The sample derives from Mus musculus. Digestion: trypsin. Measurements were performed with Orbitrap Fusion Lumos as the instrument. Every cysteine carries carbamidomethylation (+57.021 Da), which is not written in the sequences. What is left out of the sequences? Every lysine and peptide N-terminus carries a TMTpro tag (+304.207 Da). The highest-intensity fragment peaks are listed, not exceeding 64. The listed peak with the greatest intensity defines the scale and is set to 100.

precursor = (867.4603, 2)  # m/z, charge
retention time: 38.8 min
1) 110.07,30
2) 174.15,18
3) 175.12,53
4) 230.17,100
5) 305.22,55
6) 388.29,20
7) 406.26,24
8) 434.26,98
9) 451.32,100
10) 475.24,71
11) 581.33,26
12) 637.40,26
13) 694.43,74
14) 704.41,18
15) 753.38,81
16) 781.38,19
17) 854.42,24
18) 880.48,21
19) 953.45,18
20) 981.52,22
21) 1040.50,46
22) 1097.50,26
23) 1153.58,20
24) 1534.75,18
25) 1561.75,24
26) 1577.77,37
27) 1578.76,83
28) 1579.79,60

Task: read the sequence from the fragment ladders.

The precursor at m/z 867.4603 with charge 2+ has a neutral mass of 1732.906 Da.

y series, C-terminal end first, starting from the mass of water plus a proton (19.018):
y1 451.32: +432.30 = K(+304.21)
y2 637.40: +186.08 = W
y3 694.43: +57.03 = G
y5 880.48: +186.05 = possibly A + D, or E + G (order not shown)
y6 981.52: +101.04 = T
y8 1153.58: +172.06 = possibly D + G (order not shown)
Last y ion to whole peptide (MH+): 580.33 = possibly E + F, after taking off the terminal +304.21 (order not shown)

b ions, from the N-terminus, starting at a proton (1.007):
b1 434.26: +433.25 = E with the terminal +304.21
b2 581.33: +147.07 = F
b4 753.38: +172.05 = possibly D + G (order not shown)
b5 854.42: +101.04 = T
b ion 1040.50: +186.08 = possibly W, or A + D, or E + G (order not shown)
b ion 1097.50: +57.00 = G
Subtract the last b ion from the whole peptide (MH+, less water): 618.40 = an unassigned stretch

These steps get as far as EF<172.05>T<186.08>GWK, leaving the gaps open.

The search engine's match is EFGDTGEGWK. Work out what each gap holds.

172.05 = GD (calculated 172.048)
186.08 = GE (calculated 186.064)
Total: 1732.892 Da calculated, 1732.906 Da from the precursor.

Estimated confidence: near certain
Fragment ions: 451.32 -> y1, 637.40 -> y2, 694.43 -> y3, 880.48 -> y5, 981.52 -> y6, 1153.58 -> y8, 434.26 -> b1, 581.33 -> b2, 753.38 -> b4, 854.42 -> b5, 1040.50 -> b7, 1097.50 -> b8, 406.26 -> a1, 305.22 -> intact tag